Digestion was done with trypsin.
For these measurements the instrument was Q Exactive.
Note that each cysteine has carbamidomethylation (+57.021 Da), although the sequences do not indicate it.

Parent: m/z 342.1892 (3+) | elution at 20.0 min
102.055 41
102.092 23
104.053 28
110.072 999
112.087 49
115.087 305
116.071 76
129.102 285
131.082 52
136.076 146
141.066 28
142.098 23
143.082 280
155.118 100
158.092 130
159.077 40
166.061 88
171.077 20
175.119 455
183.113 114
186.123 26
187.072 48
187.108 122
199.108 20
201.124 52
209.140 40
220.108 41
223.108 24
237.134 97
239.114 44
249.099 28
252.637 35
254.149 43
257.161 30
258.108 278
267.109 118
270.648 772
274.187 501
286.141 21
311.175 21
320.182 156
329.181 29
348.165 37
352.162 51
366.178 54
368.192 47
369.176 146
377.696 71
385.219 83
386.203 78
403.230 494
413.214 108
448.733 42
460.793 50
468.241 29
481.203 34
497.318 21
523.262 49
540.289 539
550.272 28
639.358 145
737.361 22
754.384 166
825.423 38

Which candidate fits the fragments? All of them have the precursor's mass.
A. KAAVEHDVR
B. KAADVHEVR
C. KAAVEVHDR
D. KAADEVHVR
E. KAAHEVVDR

Chosen: B (KAADVHEVR).

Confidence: 0.99
Fragment annotation:
imm. H 110.072
y4²⁺ 270.648
y4 540.289
y2 274.187
y3 403.230
y1 175.119
int. AA-CO 115.087
int. AA 143.082
int. AAD 258.108
y6 754.384
y5²⁺ 320.182
b4-NH3 369.176
y5 639.358
y1-NH3 158.092
int. HE 267.109
b2-NH3 183.113
y7²⁺ 413.214
int. VH 237.134
y3-H2O 385.219
b4 386.203
y6²⁺ 377.696
int. VHE 366.178
int. DVH 352.162
imm. R-NH3 112.087
y4-NH3 523.262
int. AD 187.072
b4-H2O 368.192
int. HE-CO 239.114
b3-NH3 254.149
y8²⁺ 448.733
imm. E 102.055
int. AD-CO 159.077
int. VH-CO 209.140
y7 825.423
int. VHE-H2O 348.165
int. DVHE 481.203
y2-NH3 257.161
b5-NH3 468.241
int. HE-H2O 249.099
y6-NH3 737.361
int. ADV 286.141
y5-H2O²⁺ 311.175